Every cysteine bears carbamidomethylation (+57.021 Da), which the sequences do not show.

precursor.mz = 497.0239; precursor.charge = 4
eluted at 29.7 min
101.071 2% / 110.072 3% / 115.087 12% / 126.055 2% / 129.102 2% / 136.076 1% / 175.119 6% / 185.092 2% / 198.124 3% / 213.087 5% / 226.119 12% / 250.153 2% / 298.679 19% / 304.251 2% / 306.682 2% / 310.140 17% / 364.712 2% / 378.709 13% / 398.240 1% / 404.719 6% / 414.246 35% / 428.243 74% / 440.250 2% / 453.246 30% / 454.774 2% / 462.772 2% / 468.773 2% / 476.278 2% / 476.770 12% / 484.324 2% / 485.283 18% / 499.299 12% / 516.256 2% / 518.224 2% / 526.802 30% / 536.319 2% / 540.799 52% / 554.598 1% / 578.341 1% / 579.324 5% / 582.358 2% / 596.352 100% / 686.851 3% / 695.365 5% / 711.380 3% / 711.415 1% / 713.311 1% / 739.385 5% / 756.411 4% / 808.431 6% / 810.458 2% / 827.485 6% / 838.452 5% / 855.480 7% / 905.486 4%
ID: RRAVESGVPQPPDPPVQR 0.99
Modifications: none
Precursor error: +3.1 ppm
Order not shown by the fragments: R1-E5, S6-G7, P15-Q17
Peak identities: y1 at 175.119, y4 at 499.299, y4^2+ at 250.153, y5 at 596.352, y5^2+ at 298.679, y6 at 711.380, y7 at 808.431, y7^2+ at 404.719, y8 at 905.486, y8^2+ at 453.246, b5^2+ at 306.682, b7 at 756.411, b7^2+ at 378.709, b8 at 855.480, b8^2+ at 428.243, b9^2+ at 476.770, b10^2+ at 540.799, b13^2+ at 695.365, y5-NH3 at 579.324, b7-NH3 at 739.385, b8-NH3 at 838.452, b13-NH3^2+ at 686.851, a8 at 827.485, internal PD-CO at 185.092, internal PQ-CO at 198.124, internal PD at 213.087, internal PQ at 226.119, internal PPD at 310.140, Q immonium at 101.071

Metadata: Organism of origin: Homo sapiens. The protein sample was treated with trypsin for digestion. Ions fragmented via HCD.